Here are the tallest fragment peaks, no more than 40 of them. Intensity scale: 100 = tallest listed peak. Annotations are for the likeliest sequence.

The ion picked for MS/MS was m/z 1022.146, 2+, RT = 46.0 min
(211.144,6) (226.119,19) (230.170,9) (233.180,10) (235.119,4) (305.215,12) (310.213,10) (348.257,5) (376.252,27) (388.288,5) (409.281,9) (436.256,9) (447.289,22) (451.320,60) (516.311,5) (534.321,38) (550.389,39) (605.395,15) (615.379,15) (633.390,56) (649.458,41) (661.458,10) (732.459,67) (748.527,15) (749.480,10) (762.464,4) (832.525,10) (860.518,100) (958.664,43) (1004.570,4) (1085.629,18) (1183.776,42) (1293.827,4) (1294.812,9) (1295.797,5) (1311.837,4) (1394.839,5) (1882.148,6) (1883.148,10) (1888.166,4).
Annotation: 451.320 -> y1 | 550.389 -> y2 | 649.458 -> y3 | 748.527 -> y4 | 958.664 -> y6 | 1183.776 -> y8 | 1311.837 -> y9 | 376.252 -> b1 | 447.289 -> b2 | 534.321 -> b3 | 633.390 -> b4 | 732.459 -> b5 | 860.518 -> b6 | 1085.629 -> b8 | 1394.839 -> b11 | 1294.812 -> y9-17 | 516.311 -> b3-18 | 615.379 -> b4-18 | 348.257 -> a1 | 605.395 -> a4 | 832.525 -> a6 | 211.144 -> internal PL | 226.119 -> internal QP | 310.213 -> internal PLV | 409.281 -> internal PLVV | 436.256 -> internal PQPL | 305.215 -> cleaved tag
Proposed peptide: (tmtpro)-AASVVQPQPLVVVK(tmtpro)
Certainty: 99%
Close rivals: none found
Formula: C82[13C]14H165N19[15N]4O24
Theoretical neutral mass: 2042.2749 Da
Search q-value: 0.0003
Source protein: Bromodomain-containing protein 4 (BRD4, O60885)
Species: Homo sapiens
Precursor neutral mass: 2042.277 Da
Order not fixed by the main ion series: P7-Q8, P9-L10

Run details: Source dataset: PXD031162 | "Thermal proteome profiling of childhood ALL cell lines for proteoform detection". The sample is from Homo sapiens. Conditions of this sample: material: cells; health: childhood B cell precursor acute lymphoblastic leukemia; extract: soluble protein after heat treatment; fraction: 57. Digestion was done with trypsin. Setup: Q Exactive HF, HCD.